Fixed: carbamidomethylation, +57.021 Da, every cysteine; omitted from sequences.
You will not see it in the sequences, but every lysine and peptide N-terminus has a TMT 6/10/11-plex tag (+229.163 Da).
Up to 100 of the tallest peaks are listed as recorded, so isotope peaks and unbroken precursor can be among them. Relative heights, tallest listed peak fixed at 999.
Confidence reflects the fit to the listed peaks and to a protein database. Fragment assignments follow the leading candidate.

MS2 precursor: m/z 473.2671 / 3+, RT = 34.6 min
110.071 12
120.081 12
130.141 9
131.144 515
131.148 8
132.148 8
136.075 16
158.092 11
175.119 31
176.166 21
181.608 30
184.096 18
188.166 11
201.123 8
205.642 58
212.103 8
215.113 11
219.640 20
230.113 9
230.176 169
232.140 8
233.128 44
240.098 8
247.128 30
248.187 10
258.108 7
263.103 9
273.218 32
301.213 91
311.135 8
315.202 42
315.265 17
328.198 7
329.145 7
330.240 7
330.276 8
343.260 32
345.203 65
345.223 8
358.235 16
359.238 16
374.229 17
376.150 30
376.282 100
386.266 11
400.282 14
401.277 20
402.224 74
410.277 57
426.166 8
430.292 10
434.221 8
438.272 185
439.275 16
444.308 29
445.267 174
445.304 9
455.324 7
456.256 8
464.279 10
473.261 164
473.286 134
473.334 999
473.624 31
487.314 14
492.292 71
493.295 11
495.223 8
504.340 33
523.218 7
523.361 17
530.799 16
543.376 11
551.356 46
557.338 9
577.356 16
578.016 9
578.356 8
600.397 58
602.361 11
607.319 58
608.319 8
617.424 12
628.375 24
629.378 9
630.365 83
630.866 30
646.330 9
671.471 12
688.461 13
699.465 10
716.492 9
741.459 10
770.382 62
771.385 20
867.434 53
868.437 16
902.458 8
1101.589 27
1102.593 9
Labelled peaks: 175.119 (y1), 232.140 (y2), 345.223 (y3), 492.292 (y4), 607.319 (y5), 770.382 (y6), 867.434 (y7), 434.221 (y7++), 219.640 (b2++), 158.092 (y1-NH3), 215.113 (y2-NH3), 328.198 (y3-NH3), 473.261 (parent+++), 376.150 (int PYD), 426.166 (int YDF), 523.218 (int PYDF), 110.071 (immonium H), 120.081 (immonium F), 136.075 (immonium Y), 130.141 (reporter ion), 131.144 (reporter ion), 131.148 (reporter ion), 132.148 (reporter ion 13C), 493.295 (y4 13C), 608.319 (y5 13C), 771.385 (y6 13C), 868.437 (y7 13C)
Match: AHLPYDFLGR (confidence 99%)
Modifications: only the fixed ones; Chemical formula: C64[13C]4H101N16[15N]O16; Theoretical neutral mass: 1416.7717 Da; Explained intensity: 27%; Source protein: GMP synthase [glutamine-hydrolyzing] (guaA, P64295); Location: 486-495; Species: Escherichia coli; Measured neutral mass: 1416.779 Da; Order taken from the database: A1-H2

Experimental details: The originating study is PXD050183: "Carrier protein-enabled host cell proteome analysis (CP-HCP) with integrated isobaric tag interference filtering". Source species: Escherichia coli. Sample details: strain: DH5-alpha; material: cell lysate digest; medium: LB broth. Proteolysis was carried out with trypsin. Tandem mass spectra were obtained on Orbitrap Fusion by means of HCD fragmentation.